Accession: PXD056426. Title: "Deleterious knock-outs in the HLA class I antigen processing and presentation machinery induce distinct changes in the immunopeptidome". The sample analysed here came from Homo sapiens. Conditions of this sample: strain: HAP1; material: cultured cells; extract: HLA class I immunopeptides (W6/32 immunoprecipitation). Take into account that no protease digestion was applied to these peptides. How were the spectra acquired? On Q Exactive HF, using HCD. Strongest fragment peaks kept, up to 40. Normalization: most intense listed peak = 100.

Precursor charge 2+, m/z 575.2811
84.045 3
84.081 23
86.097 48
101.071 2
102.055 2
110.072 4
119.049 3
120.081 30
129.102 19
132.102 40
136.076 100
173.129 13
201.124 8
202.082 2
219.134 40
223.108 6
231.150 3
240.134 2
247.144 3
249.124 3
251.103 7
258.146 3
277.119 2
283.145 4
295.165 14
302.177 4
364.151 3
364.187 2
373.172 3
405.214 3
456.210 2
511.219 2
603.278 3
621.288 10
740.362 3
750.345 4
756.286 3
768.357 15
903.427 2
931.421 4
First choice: KEDTFFYSL, probability 0.99
PTMs: none | Elemental formula: C55H76N10O17 | Backbone bonds with an ion: 6 of 8 | Precursor neutral mass: 1148.548 Da | Residues the ladder does not order: K1-E2, T4-F5
Peak assignments:
132.102	y1+
219.134	y2+
258.146	b2+
373.172	b3+
621.288	b5+
768.357	b6+
931.421	b7+
201.124	y2-H2O+
364.187	y3-H2O+
240.134	b2-H2O+
456.210	b4-H2O+
603.278	b5-H2O+
750.345	b6-H2O+
740.362	a6+
903.427	a7+
223.108	internal YS-CO
249.124	internal TF
251.103	internal YS
364.151	internal DTF
511.219	internal DTFF
84.045	Imm-E-H2O
84.081	Imm-K-NH3
86.097	Imm-L/I
102.055	Imm-E
120.081	Imm-F
136.076	Imm-Y